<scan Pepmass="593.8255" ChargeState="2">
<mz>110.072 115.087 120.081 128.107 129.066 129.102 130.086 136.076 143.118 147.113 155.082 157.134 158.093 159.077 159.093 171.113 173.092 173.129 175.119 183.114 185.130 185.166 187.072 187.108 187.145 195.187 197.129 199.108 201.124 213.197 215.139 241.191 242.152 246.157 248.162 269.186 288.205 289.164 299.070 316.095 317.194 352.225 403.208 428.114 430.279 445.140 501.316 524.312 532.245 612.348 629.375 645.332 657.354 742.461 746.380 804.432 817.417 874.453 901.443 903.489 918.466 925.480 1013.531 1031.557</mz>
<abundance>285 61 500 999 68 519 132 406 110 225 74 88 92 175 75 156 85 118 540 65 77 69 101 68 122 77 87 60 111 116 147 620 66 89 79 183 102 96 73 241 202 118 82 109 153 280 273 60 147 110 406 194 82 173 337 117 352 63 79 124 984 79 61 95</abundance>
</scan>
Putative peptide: (+42.01)-ILTATIENNR
Conf.: 0.80
Other contenders: other 0.20
Measured neutral mass: 1185.636 Da
Ions assigned: y1 (175.12); y2 (289.16); y3 (403.21); y4 (532.25); y5 (645.33); y6 (746.38); y7 (817.42); y8 (918.47); y9 (1031.56); b2 (269.19); y1-NH3 (158.09); y8-NH3 (901.44); y9-H2O (1013.53); b3-H2O (352.23); b5-H2O (524.31); a1 (128.11); a2 (241.19); internal-TA-H2O (155.08); internal-TA (173.09); internal-LT-CO (187.15); internal-LT-H2O (197.13); internal-LT (215.14)

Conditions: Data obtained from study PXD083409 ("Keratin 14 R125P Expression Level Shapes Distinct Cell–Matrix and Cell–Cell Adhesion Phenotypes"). Organism: Homo sapiens. Recorded for this sample: material: integrin adhesion complexes from keratinocytes; time: 72 h culture; extract: DTBP-crosslinked integrin adhesion complex isolation, in-gel trypsin digestion. Digestion was done with trypsin. Source instrument: Q Exactive HF.